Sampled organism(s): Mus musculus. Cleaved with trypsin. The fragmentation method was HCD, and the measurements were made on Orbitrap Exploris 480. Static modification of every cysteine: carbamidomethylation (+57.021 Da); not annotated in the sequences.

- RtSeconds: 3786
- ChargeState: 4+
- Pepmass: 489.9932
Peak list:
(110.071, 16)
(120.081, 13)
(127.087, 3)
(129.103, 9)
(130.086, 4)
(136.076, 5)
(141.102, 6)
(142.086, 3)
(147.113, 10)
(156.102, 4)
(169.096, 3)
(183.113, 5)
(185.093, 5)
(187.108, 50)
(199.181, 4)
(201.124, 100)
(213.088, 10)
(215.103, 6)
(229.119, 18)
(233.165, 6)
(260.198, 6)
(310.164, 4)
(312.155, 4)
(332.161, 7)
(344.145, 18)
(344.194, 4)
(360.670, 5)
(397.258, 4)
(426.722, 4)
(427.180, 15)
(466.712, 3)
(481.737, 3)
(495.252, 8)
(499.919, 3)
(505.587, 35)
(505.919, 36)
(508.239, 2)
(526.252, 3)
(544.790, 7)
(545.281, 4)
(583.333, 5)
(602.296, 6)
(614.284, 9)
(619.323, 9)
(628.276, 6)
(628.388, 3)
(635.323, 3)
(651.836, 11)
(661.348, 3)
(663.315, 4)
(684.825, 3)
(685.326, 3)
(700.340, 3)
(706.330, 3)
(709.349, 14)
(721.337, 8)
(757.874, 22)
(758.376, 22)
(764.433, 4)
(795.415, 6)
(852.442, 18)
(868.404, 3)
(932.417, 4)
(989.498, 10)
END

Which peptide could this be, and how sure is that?
DIDVPDVDVHGPDWHLK
Assignment confidence: 99%

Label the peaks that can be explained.
110.071: imm. H, 129.103: y_1-18, 130.086: y_1-17, 147.113: y_1, 185.093: int(PD-28), 187.108: int(DV-28), 201.124: a_2, 213.088: int(PD), 215.103: int(DV), 229.119: b_2, 260.198: y_2, 312.155: int(DVP), 344.145: b_3, 397.258: y_3, 426.722: y_7^2, 427.180: int(DVPD), 495.252: y_8^2, 505.587: y_13^3, 505.919: y_13^3 13C, 526.252: int(PDVDV), 544.790: y_9^2, 583.333: y_4, 602.296: y_10^2, 651.836: y_11^2, 663.315: int(PDVDVH), 700.340: y_12-18^2, 709.349: y_12^2, 757.874: y_13^2, 758.376: y_13^2 13C, 795.415: y_6, 852.442: y_7, 989.498: y_8